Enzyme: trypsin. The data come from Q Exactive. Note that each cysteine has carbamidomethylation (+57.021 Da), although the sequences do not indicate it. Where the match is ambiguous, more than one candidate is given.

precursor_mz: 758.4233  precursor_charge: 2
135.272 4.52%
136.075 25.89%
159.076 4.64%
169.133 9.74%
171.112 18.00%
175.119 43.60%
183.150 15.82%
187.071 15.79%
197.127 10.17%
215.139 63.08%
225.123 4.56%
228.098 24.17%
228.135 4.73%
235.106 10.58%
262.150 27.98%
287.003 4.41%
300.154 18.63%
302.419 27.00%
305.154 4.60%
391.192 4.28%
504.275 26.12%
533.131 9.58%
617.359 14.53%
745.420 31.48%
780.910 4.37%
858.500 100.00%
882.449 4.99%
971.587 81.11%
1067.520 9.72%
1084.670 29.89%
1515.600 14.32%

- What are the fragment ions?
  175.119 [y1 +R], 262.150 [y2 +S], 391.192 [y3 +E], 504.275 [y4 +L], 617.359 [y5 +L], 745.420 [y6 +Q], 858.500 [y7 +L], 971.587 [y8 +L], 1084.670 [y9 +L], 228.098 [b3-H2O], 882.449 [b9-NH3], 159.076 [internal TG], 187.071 [internal GE], 300.154 [internal GEL]

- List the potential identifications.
  1. GSTGELLLQLLESR (very strong, 99%)

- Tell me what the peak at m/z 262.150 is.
  m/z 262.150, ion y2, the last 2 residues (SR), charge 1+.

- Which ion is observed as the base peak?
  The ion observed at m/z 858.500 is y7. It represents the last 7 residues (LQLLESR), charge 1+.